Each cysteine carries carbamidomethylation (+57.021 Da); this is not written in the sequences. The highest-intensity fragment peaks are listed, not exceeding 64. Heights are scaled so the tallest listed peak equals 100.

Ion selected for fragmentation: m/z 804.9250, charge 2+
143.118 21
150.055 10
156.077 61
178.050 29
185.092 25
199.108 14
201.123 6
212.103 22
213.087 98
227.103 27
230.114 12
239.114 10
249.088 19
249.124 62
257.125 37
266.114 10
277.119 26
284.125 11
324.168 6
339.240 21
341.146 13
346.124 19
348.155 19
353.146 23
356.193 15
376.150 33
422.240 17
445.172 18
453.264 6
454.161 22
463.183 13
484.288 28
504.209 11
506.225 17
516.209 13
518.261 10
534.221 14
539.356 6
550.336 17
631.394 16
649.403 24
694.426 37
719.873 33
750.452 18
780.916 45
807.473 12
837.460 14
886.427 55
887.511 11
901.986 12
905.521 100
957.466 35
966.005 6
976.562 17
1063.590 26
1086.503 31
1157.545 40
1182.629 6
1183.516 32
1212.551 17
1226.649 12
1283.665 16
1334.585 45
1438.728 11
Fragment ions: 156.077 [y1 +H], 257.125 [y2 +T], 356.193 [y3 +V], 484.288 [y4 +K], 694.426 [y6 +PI], 905.521 [y8 +PN], 453.264 [y8^2], 976.562 [y9 +A], 1063.590 [y10 +S], 1226.649 [y11 +Y], 1438.728 [y13 +PD], 719.873 [y13^2], 239.114 [y2-H2O], 887.511 [y8-H2O], 143.118 [a2], 339.240 [internal PIK], 376.150 [internal PDY], 422.240 [internal PNPI], 463.183 [internal PDYS], 534.221 [internal PDYSA], 539.356 [internal PIKVT], 550.336 [internal PNPIK], 649.403 [internal PNPIKV]
Peptide call: GLPDYSAPNPIKVTH
Probability correct: 99%
Elemental formula: C73H113N19O22
Theoretical neutral mass: 1607.8308 Da
Matched intensity: 38%
Bond coverage: 10 of 14
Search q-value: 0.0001
Observed mass: 1607.835 Da
Order not fixed by the main ion series: G1-L2, P3-D4, P8-N9, P10-I11

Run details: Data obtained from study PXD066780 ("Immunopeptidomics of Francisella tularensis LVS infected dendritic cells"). The analysis was done without digesting the sample with a protease. Recorded on Q Exactive.